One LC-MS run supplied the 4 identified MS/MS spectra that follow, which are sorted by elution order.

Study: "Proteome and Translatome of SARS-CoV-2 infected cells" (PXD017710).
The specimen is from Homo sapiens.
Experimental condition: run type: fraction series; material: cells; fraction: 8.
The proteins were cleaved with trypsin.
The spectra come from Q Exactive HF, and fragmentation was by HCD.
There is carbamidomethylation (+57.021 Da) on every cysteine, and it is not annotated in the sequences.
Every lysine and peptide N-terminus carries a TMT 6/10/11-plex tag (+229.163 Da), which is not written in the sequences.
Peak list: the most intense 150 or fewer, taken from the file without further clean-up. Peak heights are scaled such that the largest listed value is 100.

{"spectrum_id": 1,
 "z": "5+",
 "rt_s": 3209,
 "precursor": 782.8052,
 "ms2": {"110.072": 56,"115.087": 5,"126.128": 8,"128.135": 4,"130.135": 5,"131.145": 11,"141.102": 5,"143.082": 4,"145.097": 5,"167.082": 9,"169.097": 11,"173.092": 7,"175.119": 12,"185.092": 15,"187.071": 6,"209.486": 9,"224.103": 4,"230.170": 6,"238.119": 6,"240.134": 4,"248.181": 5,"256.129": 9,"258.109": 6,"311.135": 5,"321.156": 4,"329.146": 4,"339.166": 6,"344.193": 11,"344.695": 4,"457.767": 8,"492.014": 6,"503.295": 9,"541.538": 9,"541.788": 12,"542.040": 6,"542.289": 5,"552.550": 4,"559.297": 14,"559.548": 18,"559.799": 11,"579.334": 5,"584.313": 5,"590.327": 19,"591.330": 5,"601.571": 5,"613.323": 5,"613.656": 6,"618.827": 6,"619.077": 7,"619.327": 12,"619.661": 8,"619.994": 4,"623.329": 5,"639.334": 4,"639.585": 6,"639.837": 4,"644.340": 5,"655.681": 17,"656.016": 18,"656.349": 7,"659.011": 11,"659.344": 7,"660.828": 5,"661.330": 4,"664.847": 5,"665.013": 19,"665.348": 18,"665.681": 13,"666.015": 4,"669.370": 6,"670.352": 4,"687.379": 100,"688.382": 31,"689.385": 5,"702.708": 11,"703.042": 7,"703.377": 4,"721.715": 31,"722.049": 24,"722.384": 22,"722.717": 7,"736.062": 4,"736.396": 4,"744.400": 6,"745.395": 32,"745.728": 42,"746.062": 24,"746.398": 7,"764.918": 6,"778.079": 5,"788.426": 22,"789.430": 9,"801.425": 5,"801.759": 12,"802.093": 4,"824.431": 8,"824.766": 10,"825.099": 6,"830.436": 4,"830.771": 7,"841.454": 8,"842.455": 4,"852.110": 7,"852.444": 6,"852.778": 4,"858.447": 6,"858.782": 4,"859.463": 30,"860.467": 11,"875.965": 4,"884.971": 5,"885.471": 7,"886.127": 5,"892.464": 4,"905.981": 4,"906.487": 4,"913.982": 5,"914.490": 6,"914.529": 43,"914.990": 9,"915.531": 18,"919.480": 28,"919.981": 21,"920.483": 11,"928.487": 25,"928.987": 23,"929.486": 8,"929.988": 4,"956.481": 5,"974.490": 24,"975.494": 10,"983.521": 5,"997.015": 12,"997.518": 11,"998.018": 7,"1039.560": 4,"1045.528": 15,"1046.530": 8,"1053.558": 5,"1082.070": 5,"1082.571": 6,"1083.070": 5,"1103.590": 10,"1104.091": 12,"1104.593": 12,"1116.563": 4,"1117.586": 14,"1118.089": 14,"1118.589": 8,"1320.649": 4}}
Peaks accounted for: y1 +R 175.119 | y5 503.295 | y6 +S 590.327 | y7 +P 687.379 | y7^2 344.193 | y8 +T 788.426 | y9 +A 859.463 | y10 +D 974.490 | y11 +A 1045.528 | y12 +A 1116.563 | b6 914.529 | b6^2 457.767 | b8^2 +SR 579.334 | b14^2 841.454 | b15^2 +S 884.971 | b16^2 +S 928.487 | b16^3 619.327 | b17^2 +H 997.015 | b17^3 665.013 | b18^2 +L 1053.558 | b18^3 702.708 | b19^2 +G 1082.070 | b19^3 721.715 | b20^2 +A 1117.586 | b20^3 745.395 | b22^3 +PA 801.425 | b23^3 +S 830.436 | y7-H2O 669.370 | y7-NH3 670.352 | y10-H2O 956.481 | b15-H2O^2 875.965 | b16-H2O^2 919.480 | AA-CO internal 115.087 | PA-CO internal 141.102 | AA internal 143.082 | TA-CO internal 145.097 | PS-H2O internal 167.082 | PA internal 169.097 | TA internal 173.092 | PS internal 185.092 | AD internal 187.071 | PAS-H2O internal 238.119 | APA internal 240.134 | PAS internal 256.129 | AAD internal 258.109 | PGSS internal 329.146 | H immonium 110.072 | whole tag 230.170 | reporter ion 126.128 | reporter ion 128.135 | reporter ion 130.135 | reporter ion 131.145 | y7^2 M+1 344.695 | y6 M+1 591.330 | b16^3 M+1 619.661 | b16^3 M+2 619.994 | b17^3 M+1 665.348 | b17^3 M+2 665.681 | b17^3 M+3 666.015 | y7 M+1 688.382 | y7 M+2 689.385 | b18^3 M+1 703.042 | b18^3 M+2 703.377 | b19^3 M+1 722.049 | b19^3 M+2 722.384 | b19^3 M+3 722.717 | b20^3 M+1 745.728 | b20^3 M+2 746.062 | b20^3 M+3 746.398 | y8 M+1 789.430 | b22^3 M+1 801.759 | b22^3 M+2 802.093 | b23^3 M+1 830.771 | y9 M+1 860.467 | b15^2 M+1 885.471 | b6 M+1 915.531 | b16-H2O^2 M+1 919.981 | b16-H2O^2 M+2 920.483 | b16^2 M+1 928.987 | b16^2 M+2 929.486 | b16^2 M+3 929.988 | y10 M+1 975.494 | b17^2 M+1 997.518 | b17^2 M+2 998.018 | y11 M+1 1046.530 | b19^2 M+1 1082.571 | b19^2 M+2 1083.070 | b20^2 M+1 1118.089 | b20^2 M+2 1118.589
Best match: RNVLSDSRPAMAPGSSHLGAPASTTTAADATPSGSLAR isolated at M+2, 0.99
PTMs: only the fixed ones

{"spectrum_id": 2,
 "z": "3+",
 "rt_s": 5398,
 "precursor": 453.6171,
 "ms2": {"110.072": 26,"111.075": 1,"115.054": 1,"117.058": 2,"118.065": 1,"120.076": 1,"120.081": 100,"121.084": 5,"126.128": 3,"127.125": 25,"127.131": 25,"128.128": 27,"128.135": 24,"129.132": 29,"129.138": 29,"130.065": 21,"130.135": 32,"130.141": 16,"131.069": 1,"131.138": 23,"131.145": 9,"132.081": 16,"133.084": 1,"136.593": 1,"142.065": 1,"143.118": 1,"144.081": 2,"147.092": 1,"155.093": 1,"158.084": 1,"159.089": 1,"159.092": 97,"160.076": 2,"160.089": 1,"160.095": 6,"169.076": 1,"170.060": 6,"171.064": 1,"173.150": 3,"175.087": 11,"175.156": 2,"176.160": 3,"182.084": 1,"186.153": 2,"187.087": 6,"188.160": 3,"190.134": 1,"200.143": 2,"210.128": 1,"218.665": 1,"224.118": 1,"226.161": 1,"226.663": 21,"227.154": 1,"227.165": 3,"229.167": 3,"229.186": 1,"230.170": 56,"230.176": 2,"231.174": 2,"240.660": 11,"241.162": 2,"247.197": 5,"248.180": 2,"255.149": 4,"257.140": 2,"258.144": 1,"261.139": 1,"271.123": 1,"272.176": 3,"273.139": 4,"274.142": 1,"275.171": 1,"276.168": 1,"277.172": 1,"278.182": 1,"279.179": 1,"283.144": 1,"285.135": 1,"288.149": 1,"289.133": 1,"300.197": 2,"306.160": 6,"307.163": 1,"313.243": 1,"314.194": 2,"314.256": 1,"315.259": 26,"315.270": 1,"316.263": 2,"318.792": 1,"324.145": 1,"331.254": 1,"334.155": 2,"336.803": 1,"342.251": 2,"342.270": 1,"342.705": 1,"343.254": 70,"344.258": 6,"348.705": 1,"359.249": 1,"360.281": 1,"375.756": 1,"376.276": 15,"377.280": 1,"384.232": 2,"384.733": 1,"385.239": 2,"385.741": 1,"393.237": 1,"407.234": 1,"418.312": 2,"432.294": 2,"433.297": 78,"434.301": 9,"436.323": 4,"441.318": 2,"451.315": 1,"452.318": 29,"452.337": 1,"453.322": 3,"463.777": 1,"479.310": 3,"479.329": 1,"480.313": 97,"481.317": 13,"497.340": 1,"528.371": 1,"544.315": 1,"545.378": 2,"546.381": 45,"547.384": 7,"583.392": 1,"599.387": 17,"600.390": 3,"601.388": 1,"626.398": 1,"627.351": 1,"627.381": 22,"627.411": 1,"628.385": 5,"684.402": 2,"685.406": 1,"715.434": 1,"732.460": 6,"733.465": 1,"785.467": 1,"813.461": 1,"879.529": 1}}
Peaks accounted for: y1 +K 376.276 | y2 +G 433.297 | y3 +L 546.381 | y4 +W 732.460 | y5 +F 879.529 | b1 +L 343.254 | b2 +H 480.313 | b2^2 240.660 | b3 +F 627.381 | b3^2 314.194 | b4 +W 813.461 | b4^2 407.234 | b5^2 +L 463.777 | y1-NH3 359.249 | y3-H2O 528.371 | y4-NH3 715.434 | a1 315.259 | a3 599.387 | a4 785.467 | HF-CO internal 257.140 | HF internal 285.135 | FW-CO internal 306.160 | FW internal 334.155 | H immonium 110.072 | F immonium 120.081 | W immonium 159.092 | whole tag 230.170 | reporter ion 126.128 | reporter ion 127.125 | reporter ion 127.131 | reporter ion 128.128 | reporter ion 128.135 | reporter ion 129.132 | reporter ion 129.138 | reporter ion 130.135 | reporter ion 130.141 | reporter ion 131.138 | reporter ion 131.145 | H immonium M+1 111.075 | F immonium M+1 121.084 | W immonium M+1 160.095 | whole tag M+1 231.174 | b2^2 M+1 241.162 | HF-CO internal M+1 258.144 | FW-CO internal M+1 307.163 | a1 M+1 316.263 | b1 M+1 344.258 | y1 M+1 377.280 | y2 M+1 434.301 | b2 M+1 481.317 | y3 M+1 547.384 | a3 M+1 600.390 | a3 M+2 601.388 | b3 M+1 628.385 | y4 M+1 733.465
Best match: LHFWLGK, 0.85; IHFWIGK, 0.10
I/L variants: identical fragment masses.
PTMs: only the fixed ones

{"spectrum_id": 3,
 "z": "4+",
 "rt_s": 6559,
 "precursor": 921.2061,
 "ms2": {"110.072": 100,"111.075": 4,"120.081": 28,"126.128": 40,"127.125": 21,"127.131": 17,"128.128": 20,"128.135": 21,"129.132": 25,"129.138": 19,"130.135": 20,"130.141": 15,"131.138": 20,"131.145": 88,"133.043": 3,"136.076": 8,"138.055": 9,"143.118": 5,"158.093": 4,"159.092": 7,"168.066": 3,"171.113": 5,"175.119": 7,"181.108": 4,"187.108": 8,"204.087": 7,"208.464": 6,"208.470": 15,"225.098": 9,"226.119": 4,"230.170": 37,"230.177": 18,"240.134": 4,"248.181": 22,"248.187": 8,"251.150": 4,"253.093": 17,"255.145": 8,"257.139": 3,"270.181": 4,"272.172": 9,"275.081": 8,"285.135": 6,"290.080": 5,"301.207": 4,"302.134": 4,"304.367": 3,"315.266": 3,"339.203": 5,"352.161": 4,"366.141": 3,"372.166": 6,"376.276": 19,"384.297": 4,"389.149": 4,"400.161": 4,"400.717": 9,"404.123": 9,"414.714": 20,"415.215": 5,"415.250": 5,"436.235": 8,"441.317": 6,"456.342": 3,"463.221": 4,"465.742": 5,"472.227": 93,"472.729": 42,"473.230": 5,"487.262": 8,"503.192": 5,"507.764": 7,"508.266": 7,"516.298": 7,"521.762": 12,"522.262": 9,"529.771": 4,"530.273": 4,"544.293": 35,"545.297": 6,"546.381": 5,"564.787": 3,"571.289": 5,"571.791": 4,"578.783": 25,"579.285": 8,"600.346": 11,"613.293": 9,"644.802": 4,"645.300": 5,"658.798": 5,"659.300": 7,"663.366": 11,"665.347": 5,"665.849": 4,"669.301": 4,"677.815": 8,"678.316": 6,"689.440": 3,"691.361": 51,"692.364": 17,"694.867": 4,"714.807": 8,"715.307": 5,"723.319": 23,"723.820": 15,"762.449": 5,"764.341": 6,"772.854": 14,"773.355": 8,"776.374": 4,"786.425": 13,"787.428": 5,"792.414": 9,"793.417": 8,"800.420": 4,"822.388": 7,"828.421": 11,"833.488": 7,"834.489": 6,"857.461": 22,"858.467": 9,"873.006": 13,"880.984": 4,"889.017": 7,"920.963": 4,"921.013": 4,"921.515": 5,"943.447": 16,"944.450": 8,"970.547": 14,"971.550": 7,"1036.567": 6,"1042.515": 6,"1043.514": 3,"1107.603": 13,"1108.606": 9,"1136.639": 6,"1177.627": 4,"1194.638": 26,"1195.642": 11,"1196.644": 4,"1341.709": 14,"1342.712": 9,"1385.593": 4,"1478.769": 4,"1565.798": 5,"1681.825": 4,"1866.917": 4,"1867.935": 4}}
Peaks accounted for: y1 +R 175.119 | y2 +P 272.172 | y4 +NT 487.262 | y5 +I 600.346 | y6 +W 786.425 | y7 +A 857.461 | y8 +L 970.547 | y9 +H 1107.603 | y10 +S 1194.638 | y11 +F 1341.709 | y12 +H 1478.769 | y13 +S 1565.798 | y16 +SVD 1866.917 | b1 +A 301.207 | b2 +N 415.250 | b3 +E 544.293 | b4 +F 691.361 | b5 +H 828.421 | b5^2 414.714 | b6 +D 943.447 | b6^2 472.227 | b7 +V 1042.515 | b7^2 521.762 | b8^2 +N 578.783 | b9^2 +C 658.798 | b10^2 +E 723.319 | b11^2 +V 772.854 | b12^2 +V 822.388 | y1-NH3 158.093 | y2-NH3 255.145 | b6-H2O^2 463.221 | b10-NH3^2 714.807 | b11-NH3^2 764.341 | a3 516.298 | a4 663.366 | a5 800.420 | VA-CO internal 143.118 | VA internal 171.113 | VS internal 187.108 | SH internal 225.098 | HL internal 251.150 | HD internal 253.093 | FH-CO internal 257.139 | VVA internal 270.181 | NC internal 275.081 | FH internal 285.135 | CE internal 290.080 | SVD internal 302.134 | HDV internal 352.161 | SHF internal 372.166 | CEV internal 389.149 | FHD internal 400.161 | NCE internal 404.123 | VNCE internal 503.192 | HLAW internal 508.266 | H immonium 110.072 | F immonium 120.081 | C(cam) immonium 133.043 | W immonium 159.092 | whole tag 230.170 | reporter ion 126.128 | reporter ion 127.125 | reporter ion 127.131 | reporter ion 128.128 | reporter ion 128.135 | reporter ion 129.132 | reporter ion 129.138 | reporter ion 130.135 | reporter ion 130.141 | reporter ion 131.138 | reporter ion 131.145 | H immonium M+1 111.075 | b5^2 M+1 415.215 | b6^2 M+1 472.729 | b6^2 M+2 473.230 | b7^2 M+1 522.262 | b3 M+1 545.297 | b8^2 M+1 579.285 | b9^2 M+1 659.300 | b4 M+1 692.364 | b10-NH3^2 M+1 715.307 | b10^2 M+1 723.820 | b11^2 M+1 773.355 | y6 M+1 787.428 | y7 M+1 858.467 | b6 M+1 944.450 | y8 M+1 971.550 | b7 M+1 1043.514 | y9 M+1 1108.606 | y10 M+1 1195.642 | y10 M+2 1196.644 | y11 M+1 1342.712 | y16 M+1 1867.935
Best match: ANEFHDVNCEVVAVSVDSHFSHLAWINTPR isolated at M+2, 0.99
PTMs: only the fixed ones

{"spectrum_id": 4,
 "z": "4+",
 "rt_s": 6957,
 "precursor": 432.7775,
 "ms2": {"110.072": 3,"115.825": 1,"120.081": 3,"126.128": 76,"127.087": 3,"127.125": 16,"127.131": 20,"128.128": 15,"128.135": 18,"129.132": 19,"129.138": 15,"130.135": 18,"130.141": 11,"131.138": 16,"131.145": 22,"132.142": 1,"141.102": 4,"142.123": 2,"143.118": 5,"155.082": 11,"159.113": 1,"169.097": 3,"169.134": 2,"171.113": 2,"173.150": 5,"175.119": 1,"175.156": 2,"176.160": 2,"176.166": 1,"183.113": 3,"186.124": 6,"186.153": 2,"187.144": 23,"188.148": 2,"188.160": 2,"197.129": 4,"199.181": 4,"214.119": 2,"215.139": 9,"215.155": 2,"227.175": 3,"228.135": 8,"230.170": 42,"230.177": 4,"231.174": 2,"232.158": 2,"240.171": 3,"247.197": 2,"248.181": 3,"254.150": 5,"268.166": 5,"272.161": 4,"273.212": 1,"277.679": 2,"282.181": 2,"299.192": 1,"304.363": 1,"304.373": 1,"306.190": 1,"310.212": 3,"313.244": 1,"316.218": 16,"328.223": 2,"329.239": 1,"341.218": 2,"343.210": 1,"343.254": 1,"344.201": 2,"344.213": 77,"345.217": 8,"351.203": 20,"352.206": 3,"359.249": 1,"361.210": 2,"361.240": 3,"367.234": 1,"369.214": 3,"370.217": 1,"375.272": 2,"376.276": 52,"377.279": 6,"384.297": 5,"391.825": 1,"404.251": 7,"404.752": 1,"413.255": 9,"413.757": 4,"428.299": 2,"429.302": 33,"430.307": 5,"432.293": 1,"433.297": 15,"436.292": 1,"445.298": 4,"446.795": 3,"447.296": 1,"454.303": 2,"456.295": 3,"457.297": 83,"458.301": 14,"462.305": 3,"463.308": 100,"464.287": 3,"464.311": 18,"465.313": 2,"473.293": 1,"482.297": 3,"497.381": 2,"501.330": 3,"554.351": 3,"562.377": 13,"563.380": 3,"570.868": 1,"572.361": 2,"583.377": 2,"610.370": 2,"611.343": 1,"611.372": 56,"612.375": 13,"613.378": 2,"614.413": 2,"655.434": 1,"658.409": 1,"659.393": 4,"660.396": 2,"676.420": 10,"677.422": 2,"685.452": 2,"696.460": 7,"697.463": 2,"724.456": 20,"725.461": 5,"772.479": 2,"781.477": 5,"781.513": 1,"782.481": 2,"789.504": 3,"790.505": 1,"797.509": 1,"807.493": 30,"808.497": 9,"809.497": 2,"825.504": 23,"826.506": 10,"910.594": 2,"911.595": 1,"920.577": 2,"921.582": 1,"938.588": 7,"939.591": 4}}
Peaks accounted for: y1 +K 376.276 | y2 +S 463.308 | y2^2 232.158 | y3 +V 562.377 | y4 +N 676.420 | y5 +L 789.504 | b1 +N 344.213 | b2 +I 457.297 | b3 +P 554.351 | b4 +G 611.372 | b5 +I 724.456 | b6 +T 825.504 | b7 +L 938.588 | y1-NH3 359.249 | y2-H2O 445.298 | y4-H2O 658.409 | y4-NH3 659.393 | y5-NH3 772.479 | b6-H2O 807.493 | b7-H2O 920.577 | a1 316.218 | a2 429.302 | a4 583.377 | a5 696.460 | a6 797.509 | a7 910.594 | PG-CO internal 127.087 | GI-CO internal 143.118 | PG internal 155.082 | GI internal 171.113 | NV-CO internal 186.124 | IT-CO internal 187.144 | IT-H2O internal 197.129 | LL-CO internal 199.181 | NV internal 214.119 | IT internal 215.139 | LL internal 227.175 | LN internal 228.135 | GIT-H2O internal 254.150 | IPG internal 268.166 | GIT internal 272.161 | ITL-H2O internal 310.212 | ITL internal 328.223 | LLN internal 341.218 | PGIT internal 369.214 | PGITL internal 482.297 | whole tag 230.170 | reporter ion 126.128 | reporter ion 127.125 | reporter ion 127.131 | reporter ion 128.128 | reporter ion 128.135 | reporter ion 129.132 | reporter ion 129.138 | reporter ion 130.135 | reporter ion 130.141 | reporter ion 131.138 | reporter ion 131.145 | reporter ion M+1 132.142 | IT-CO internal M+1 188.148 | whole tag M+1 231.174 | b1 M+1 345.217 | PGIT internal M+1 370.217 | y1 M+1 377.279 | a2 M+1 430.307 | b2 M+1 458.301 | y2 M+1 464.311 | y2 M+2 465.313 | y3 M+1 563.380 | b4 M+1 612.375 | b4 M+2 613.378 | y4-NH3 M+1 660.396 | y4 M+1 677.422 | a5 M+1 697.463 | b5 M+1 725.461 | y5 M+1 790.505 | b6-H2O M+1 808.497 | b6-H2O M+2 809.497 | b6 M+1 826.506 | a7 M+1 911.595 | b7-H2O M+1 921.582 | b7 M+1 939.591
Best match: NIPGITLLNVSK isolated at M+1, 0.99
PTMs: only the fixed ones